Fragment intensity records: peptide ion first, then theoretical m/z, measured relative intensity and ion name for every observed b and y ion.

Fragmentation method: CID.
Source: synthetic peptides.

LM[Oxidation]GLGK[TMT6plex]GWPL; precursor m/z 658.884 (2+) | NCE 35
Peak: 229.155 / 43 [y2]; Peak: 261.127 / 3 [b2]
Peak: 318.148 / 4 [b3]; Peak: 415.234 / 10 [y3]
Peak: 423.259 / 1 [b6^2]; Peak: 431.232 / 4 [b4]
Peak: 443.771 / 2 [y6^2]; Peak: 472.255 / 4 [y4]
Peak: 488.254 / 5 [b5]; Peak: 500.313 / 5 [y7^2]
Peak: 528.824 / 13 [y8^2]; Peak: 544.810 / 90 [b8^2]
Peak: 593.336 / 30 [b9^2]; Peak: 602.341 / 31 [y9^2]
Peak: 829.513 / 11 [y5]; Peak: 845.512 / 11 [b6]
Peak: 886.535 / 18 [y6]; Peak: 902.533 / 8 [b7]
Peak: 999.619 / 2 [y7]; Peak: 1056.640 / 15 [y8]
Peak: 1088.612 / 100 [b8]

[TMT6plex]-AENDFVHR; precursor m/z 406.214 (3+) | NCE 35
Peak: 156.593 / 10 [y2^2]; Peak: 175.119 / 25 [y1]
Peak: 206.127 / 9 [y3^2]; Peak: 279.661 / 45 [y4^2]
Peak: 301.207 / 12 [b1]; Peak: 312.178 / 90 [y2]
Peak: 337.174 / 12 [y5^2]; Peak: 394.196 / 30 [y6^2]
Peak: 411.246 / 55 [y3]; Peak: 430.250 / 32 [b2]
Peak: 521.761 / 13 [b7^2]; Peak: 544.293 / 21 [b3]
Peak: 558.315 / 25 [y4]; Peak: 659.320 / 100 [b4]
Peak: 673.342 / 4 [y5]; Peak: 806.388 / 23 [b5]
Peak: 905.457 / 6 [b6]

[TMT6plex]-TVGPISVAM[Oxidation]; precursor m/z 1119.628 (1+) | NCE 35
Peak: 331.218 / 2 [b1]; Peak: 423.191 / 1 [y4]
Peak: 430.286 / 13 [b2]; Peak: 487.308 / 7 [b3]
Peak: 584.361 / 1 [b4]; Peak: 633.328 / 5 [y6]
Peak: 690.349 / 11 [y7]; Peak: 697.445 / 34 [b5]
Peak: 784.477 / 35 [b6]; Peak: 789.417 / 6 [y8]
Peak: 883.545 / 77 [b7]; Peak: 954.582 / 100 [b8]

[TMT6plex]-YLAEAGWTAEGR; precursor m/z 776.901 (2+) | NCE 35
Peak: 232.140 / 15 [y2]; Peak: 361.183 / 3 [y3]
Peak: 393.234 / 68 [b1]; Peak: 432.220 / 5 [y4]
Peak: 488.728 / 2 [y9^2]; Peak: 506.318 / 57 [b2]
Peak: 533.268 / 11 [y5]; Peak: 577.355 / 46 [b3]
Peak: 706.397 / 100 [b4]; Peak: 719.347 / 11 [y6]
Peak: 834.456 / 39 [b6]; Peak: 847.406 / 81 [y8]
Peak: 976.448 / 41 [y9]; Peak: 1020.535 / 22 [b7]
Peak: 1047.485 / 67 [y10]; Peak: 1121.583 / 15 [b8]
Peak: 1160.569 / 60 [y11]; Peak: 1192.620 / 9 [b9]
Peak: 1321.663 / 30 [b10]; Peak: 1378.684 / 10 [b11]

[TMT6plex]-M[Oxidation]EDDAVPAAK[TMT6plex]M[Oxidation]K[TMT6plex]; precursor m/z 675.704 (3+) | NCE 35
Peak: 262.159 / 1 [y2^2]; Peak: 376.276 / 14 [y1]
Peak: 377.206 / 9 [b1]; Peak: 440.788 / 5 [y3^2]
Peak: 476.307 / 14 [y4^2]; Peak: 506.248 / 9 [b2]
Peak: 511.825 / 2 [y5^2]; Peak: 523.311 / 11 [y2]
Peak: 560.352 / 100 [y6^2]; Peak: 609.886 / 11 [y7^2]
Peak: 621.275 / 43 [b3]; Peak: 645.404 / 94 [y8^2]
Peak: 702.918 / 60 [y9^2]; Peak: 736.302 / 32 [b4]
Peak: 751.900 / 17 [b10^2]; Peak: 760.431 / 14 [y10^2]
Peak: 807.339 / 16 [b5]; Peak: 824.953 / 19 [y11^2]
Peak: 880.569 / 6 [y3]; Peak: 906.408 / 30 [b6]
Peak: 951.606 / 4 [y4]; Peak: 1003.460 / 2 [b7]
Peak: 1022.643 / 4 [y5]; Peak: 1074.497 / 7 [b8]
Peak: 1119.696 / 14 [y6]

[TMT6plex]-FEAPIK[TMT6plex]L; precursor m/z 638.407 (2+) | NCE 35
Peak: 350.252 / 2 [y4^2]; Peak: 377.239 / 27 [b1]
Peak: 489.360 / 27 [y2]; Peak: 506.281 / 96 [b2]
Peak: 572.860 / 61 [b6^2]; Peak: 577.318 / 68 [b3]
Peak: 602.444 / 6 [y3]; Peak: 674.371 / 5 [b4]
Peak: 699.497 / 100 [y4]; Peak: 770.534 / 72 [y5]
Peak: 787.455 / 15 [b5]; Peak: 899.576 / 38 [y6]

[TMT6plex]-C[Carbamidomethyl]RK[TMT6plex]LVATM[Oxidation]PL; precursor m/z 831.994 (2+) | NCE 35
Peak: 376.190 / 1 [y3]; Peak: 546.302 / 4 [b2]
Peak: 558.360 / 16 [b5^2]; Peak: 559.346 / 9 [y8^2]
Peak: 593.878 / 17 [b6^2]; Peak: 637.397 / 2 [y9^2]
Peak: 644.402 / 30 [b7^2]; Peak: 647.343 / 1 [y6]
Peak: 717.920 / 100 [b8^2]; Peak: 760.427 / 2 [y7]
Peak: 766.446 / 32 [b9^2]; Peak: 903.560 / 2 [b3]
Peak: 1016.644 / 3 [b4]; Peak: 1115.712 / 9 [b5]
Peak: 1117.685 / 2 [y8]; Peak: 1186.750 / 6 [b6]
Peak: 1287.797 / 5 [b7]; Peak: 1434.833 / 6 [b8]

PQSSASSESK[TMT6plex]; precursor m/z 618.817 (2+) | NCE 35
Peak: 226.119 / 28 [b2]; Peak: 313.151 / 19 [b3]
Peak: 376.276 / 18 [y1]; Peak: 400.183 / 4 [b4]
Peak: 462.745 / 3 [y7^2]; Peak: 463.308 / 40 [y2]
Peak: 471.220 / 9 [b5]; Peak: 506.261 / 2 [y8^2]
Peak: 558.252 / 8 [b6]; Peak: 570.291 / 9 [y9^2]
Peak: 592.350 / 36 [y3]; Peak: 645.284 / 1 [b7]
Peak: 679.382 / 49 [y4]; Peak: 766.414 / 88 [y5]
Peak: 774.326 / 10 [b8]; Peak: 837.452 / 28 [y6]
Peak: 861.358 / 3 [b9]; Peak: 924.484 / 30 [y7]
Peak: 1011.516 / 100 [y8]; Peak: 1139.574 / 2 [y9]

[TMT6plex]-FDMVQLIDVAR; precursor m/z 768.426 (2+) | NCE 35
Peak: 246.156 / 1 [y2]; Peak: 343.713 / 1 [y6^2]
Peak: 345.224 / 56 [y3]; Peak: 377.239 / 12 [b1]
Peak: 460.251 / 7 [y4]; Peak: 492.266 / 72 [b2]
Peak: 573.336 / 7 [y5]; Peak: 623.306 / 28 [b3]
Peak: 686.420 / 10 [y6]; Peak: 722.374 / 28 [b4]
Peak: 814.478 / 13 [y7]; Peak: 850.433 / 44 [b5]
Peak: 913.547 / 18 [y8]; Peak: 963.517 / 32 [b6]
Peak: 1044.587 / 86 [y9]; Peak: 1076.601 / 22 [b7]
Peak: 1159.614 / 30 [y10]; Peak: 1191.628 / 100 [b8]
Peak: 1290.697 / 10 [b9]; Peak: 1361.734 / 14 [b10]

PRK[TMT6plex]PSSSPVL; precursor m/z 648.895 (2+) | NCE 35
Peak: 254.161 / 5 [b2]; Peak: 328.223 / 5 [y3]
Peak: 398.256 / 4 [b5^2]; Peak: 415.255 / 2 [y4]
Peak: 441.772 / 6 [b6^2]; Peak: 485.288 / 15 [b7^2]
Peak: 502.287 / 5 [y5]; Peak: 533.814 / 19 [b8^2]
Peak: 583.348 / 100 [b9^2]; Peak: 600.369 / 6 [y9^2]
Peak: 611.419 / 7 [b3]; Peak: 686.372 / 8 [y7]
Peak: 795.504 / 1 [b5]; Peak: 882.536 / 2 [b6]
Peak: 969.568 / 7 [b7]; Peak: 1043.630 / 5 [y8]

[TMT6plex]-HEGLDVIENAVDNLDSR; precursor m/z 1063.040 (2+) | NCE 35
Peak: 367.229 / 16 [b1]; Peak: 377.178 / 4 [y3]
Peak: 445.222 / 1 [y8^2]; Peak: 490.262 / 1 [y4]
Peak: 496.272 / 20 [b2]; Peak: 553.293 / 7 [b3]
Peak: 561.803 / 4 [b8^2]; Peak: 566.765 / 1 [y10^2]
Peak: 604.305 / 73 [y5]; Peak: 618.825 / 3 [b9^2]
Peak: 623.307 / 1 [y11^2]; Peak: 654.343 / 3 [b10^2]
Peak: 666.377 / 13 [b4]; Peak: 703.878 / 5 [b11^2]
Peak: 719.332 / 13 [y6]; Peak: 781.404 / 100 [b5]
Peak: 815.408 / 4 [y15^2]; Peak: 818.400 / 35 [y7]
Peak: 874.954 / 1 [b14^2]; Peak: 879.929 / 1 [y16^2]
Peak: 880.473 / 25 [b6]; Peak: 889.437 / 9 [y8]
Peak: 932.468 / 6 [b15^2]; Peak: 975.984 / 4 [b16^2]
Peak: 993.557 / 24 [b7]; Peak: 1003.480 / 34 [y9]
Peak: 1122.599 / 23 [b8]; Peak: 1132.523 / 17 [y10]
Peak: 1236.642 / 10 [b9]; Peak: 1245.607 / 19 [y11]
Peak: 1307.679 / 13 [b10]; Peak: 1344.675 / 55 [y12]
Peak: 1406.748 / 12 [b11]; Peak: 1459.702 / 20 [y13]
Peak: 1521.775 / 54 [b12]; Peak: 1572.786 / 2 [y14]
Peak: 1629.808 / 25 [y15]; Peak: 1635.818 / 3 [b13]
Peak: 1748.902 / 4 [b14]; Peak: 1758.850 / 9 [y16]
Peak: 1863.929 / 38 [b15]; Peak: 1950.961 / 3 [b16]

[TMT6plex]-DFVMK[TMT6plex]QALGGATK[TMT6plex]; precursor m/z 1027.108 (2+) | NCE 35
Peak: 345.197 / 27 [b1]; Peak: 376.276 / 43 [y1]
Peak: 388.247 / 2 [y6^2]; Peak: 477.323 / 11 [y2]
Peak: 487.795 / 4 [y8^2]; Peak: 492.266 / 11 [b2]
Peak: 548.361 / 5 [y3]; Peak: 591.334 / 12 [b3]
Peak: 604.349 / 5 [b6^2]; Peak: 605.382 / 11 [y4]
Peak: 639.868 / 5 [b7^2]; Peak: 662.403 / 30 [y5]
Peak: 666.424 / 5 [y9^2]; Peak: 696.410 / 4 [b8^2]
Peak: 722.374 / 12 [b4]; Peak: 724.920 / 5 [b9^2]
Peak: 731.944 / 11 [y10^2]; Peak: 753.431 / 5 [b10^2]
Peak: 775.488 / 20 [y6]; Peak: 781.479 / 12 [y11^2]
Peak: 788.950 / 11 [b11^2]; Peak: 839.474 / 14 [b12^2]
Peak: 846.525 / 43 [y7]; Peak: 855.013 / 100 [y12^2]
Peak: 974.583 / 38 [y8]; Peak: 1079.632 / 25 [b5]
Peak: 1207.691 / 23 [b6]; Peak: 1278.728 / 25 [b7]
Peak: 1331.841 / 12 [y9]; Peak: 1391.812 / 23 [b8]
Peak: 1448.834 / 9 [b9]; Peak: 1462.882 / 12 [y10]
Peak: 1505.855 / 7 [b10]; Peak: 1561.950 / 4 [y11]
Peak: 1576.892 / 11 [b11]; Peak: 1677.940 / 11 [b12]
Peak: 1709.018 / 12 [y12]